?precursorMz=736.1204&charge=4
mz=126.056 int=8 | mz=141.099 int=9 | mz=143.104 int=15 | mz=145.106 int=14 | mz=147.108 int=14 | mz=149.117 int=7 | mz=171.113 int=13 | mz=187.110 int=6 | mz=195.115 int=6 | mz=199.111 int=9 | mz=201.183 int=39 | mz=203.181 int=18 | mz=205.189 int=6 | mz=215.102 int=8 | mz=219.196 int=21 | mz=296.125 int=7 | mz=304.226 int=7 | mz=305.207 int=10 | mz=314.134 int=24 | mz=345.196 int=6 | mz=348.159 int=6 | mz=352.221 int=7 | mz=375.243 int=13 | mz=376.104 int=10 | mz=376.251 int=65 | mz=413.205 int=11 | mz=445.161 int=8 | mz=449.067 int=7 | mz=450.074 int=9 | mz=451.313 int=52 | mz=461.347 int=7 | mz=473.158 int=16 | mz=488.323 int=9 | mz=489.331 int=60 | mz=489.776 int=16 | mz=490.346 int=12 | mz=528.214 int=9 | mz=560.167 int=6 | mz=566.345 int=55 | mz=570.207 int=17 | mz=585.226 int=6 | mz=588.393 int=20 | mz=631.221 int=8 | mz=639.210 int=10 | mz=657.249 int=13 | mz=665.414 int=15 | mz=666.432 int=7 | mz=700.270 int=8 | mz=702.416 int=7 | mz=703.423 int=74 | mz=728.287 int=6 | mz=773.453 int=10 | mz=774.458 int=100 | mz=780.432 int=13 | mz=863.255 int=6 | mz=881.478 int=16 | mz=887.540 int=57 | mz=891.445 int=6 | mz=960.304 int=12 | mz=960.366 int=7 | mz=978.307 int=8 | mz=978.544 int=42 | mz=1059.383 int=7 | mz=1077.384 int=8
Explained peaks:
y1 451.313
y2 566.345
y3 665.414
y4 780.432
y5 881.478
y6 978.544
y6++ 489.776
b1 376.251
b2 489.331
b3 588.393
b4 703.423
b5 774.458
b6 887.540
VD internal 215.102
PTD internal 314.134
cleaved tag 305.207
Possible identities:
- (+304.21)-AIVDALPPPC(+45.99)ESAC(+45.99)TVPTDVDK(+304.21) (firm)
Modifications: an iTRAQ 8-plex tag on the N-terminus, methylthio (MMTS) blocking on C10, methylthio (MMTS) blocking on C14 and an iTRAQ 8-plex tag on K22 | Molecular formula: C112[13C]14H209N29[15N]2O40S4 | Calculated mass: 2940.4566 Da | Precursor error: -1.4 ppm | Bonds covered: 12 of 21 | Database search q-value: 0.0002 | Species: Homo sapiens | Observed mass: 2940.452 Da | Stretches of unproven order: P7-V16

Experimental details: The sample was sourced from Homo sapiens. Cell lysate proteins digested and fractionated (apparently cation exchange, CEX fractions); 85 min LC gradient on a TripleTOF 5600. Sample details: strain: Calu-3; material: cells. Enzymatic digestion was performed using trypsin. Which instrument? TripleTOF 5600.